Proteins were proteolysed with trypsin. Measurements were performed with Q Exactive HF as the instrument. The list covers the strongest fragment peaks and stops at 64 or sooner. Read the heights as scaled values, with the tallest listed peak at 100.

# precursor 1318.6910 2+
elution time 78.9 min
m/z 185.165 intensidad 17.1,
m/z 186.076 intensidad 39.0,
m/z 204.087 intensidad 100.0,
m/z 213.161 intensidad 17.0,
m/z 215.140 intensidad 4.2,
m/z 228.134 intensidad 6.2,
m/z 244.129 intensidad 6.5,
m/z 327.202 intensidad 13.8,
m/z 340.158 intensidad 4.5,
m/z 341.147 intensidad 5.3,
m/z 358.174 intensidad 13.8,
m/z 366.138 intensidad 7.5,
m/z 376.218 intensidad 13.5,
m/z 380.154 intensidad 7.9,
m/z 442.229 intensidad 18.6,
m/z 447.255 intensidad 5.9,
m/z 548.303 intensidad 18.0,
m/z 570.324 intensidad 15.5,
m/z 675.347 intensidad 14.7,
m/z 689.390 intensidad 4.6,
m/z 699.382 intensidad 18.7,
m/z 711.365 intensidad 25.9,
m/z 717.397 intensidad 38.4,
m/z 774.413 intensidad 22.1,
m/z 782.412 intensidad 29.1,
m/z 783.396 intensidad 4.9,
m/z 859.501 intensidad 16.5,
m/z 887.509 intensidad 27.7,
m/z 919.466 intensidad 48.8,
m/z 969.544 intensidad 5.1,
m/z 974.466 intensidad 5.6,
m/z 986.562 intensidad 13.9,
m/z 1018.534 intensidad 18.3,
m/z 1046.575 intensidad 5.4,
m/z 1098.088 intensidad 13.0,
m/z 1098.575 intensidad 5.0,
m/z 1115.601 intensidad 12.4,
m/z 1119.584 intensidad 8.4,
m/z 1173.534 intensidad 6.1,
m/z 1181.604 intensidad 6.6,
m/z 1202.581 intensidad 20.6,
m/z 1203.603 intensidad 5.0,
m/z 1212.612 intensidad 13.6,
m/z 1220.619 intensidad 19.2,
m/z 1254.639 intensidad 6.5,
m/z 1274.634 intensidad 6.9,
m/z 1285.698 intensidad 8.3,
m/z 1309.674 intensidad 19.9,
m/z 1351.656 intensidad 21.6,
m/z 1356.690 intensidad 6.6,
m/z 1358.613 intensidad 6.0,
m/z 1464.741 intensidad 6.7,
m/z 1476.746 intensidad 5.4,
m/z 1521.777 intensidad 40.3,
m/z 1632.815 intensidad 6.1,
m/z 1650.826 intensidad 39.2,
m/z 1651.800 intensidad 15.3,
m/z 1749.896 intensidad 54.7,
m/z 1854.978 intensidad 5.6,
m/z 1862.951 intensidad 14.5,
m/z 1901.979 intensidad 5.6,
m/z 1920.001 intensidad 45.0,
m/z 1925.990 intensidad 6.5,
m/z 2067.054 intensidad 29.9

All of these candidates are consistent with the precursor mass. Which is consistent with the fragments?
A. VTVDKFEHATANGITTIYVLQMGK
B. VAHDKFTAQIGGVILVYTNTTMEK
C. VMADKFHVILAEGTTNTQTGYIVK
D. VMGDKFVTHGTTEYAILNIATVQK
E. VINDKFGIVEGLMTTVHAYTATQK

VINDKFGIVEGLMTTVHAYTATQK, listed as E.

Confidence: high
Marked peaks: 185.165 = a2; 213.161 = b2; 228.134 = internal-IN; 244.129 = internal-DK; 327.202 = b3; 358.174 = internal-NDK; 376.218 = y3; 442.229 = b4; 447.255 = y4; 548.303 = y5; 570.324 = b5; 699.382 = b6-H2O; 711.365 = y6; 717.397 = b6; 774.413 = b7; 782.412 = y7; 859.501 = a8; 887.509 = b8; 919.466 = y8; 969.544 = b9-NH3; 986.562 = b9; 1018.534 = y9; 1098.088 = y20^2; 1098.575 = b10-NH3; 1115.601 = b10; 1119.584 = y10; 1181.604 = b22^2; 1203.603 = y11-NH3; 1212.612 = y22^2; 1220.619 = y11; 1285.698 = b12; 1309.674 = precursor-H2O^2; 1351.656 = y12; 1464.741 = y13; 1521.777 = y14; 1632.815 = y15-H2O; 1650.826 = y15; 1749.896 = y16; 1854.978 = b17; 1862.951 = y17; 1901.979 = y18-H2O; 1920.001 = y18; 1925.990 = b18; 2067.054 = y19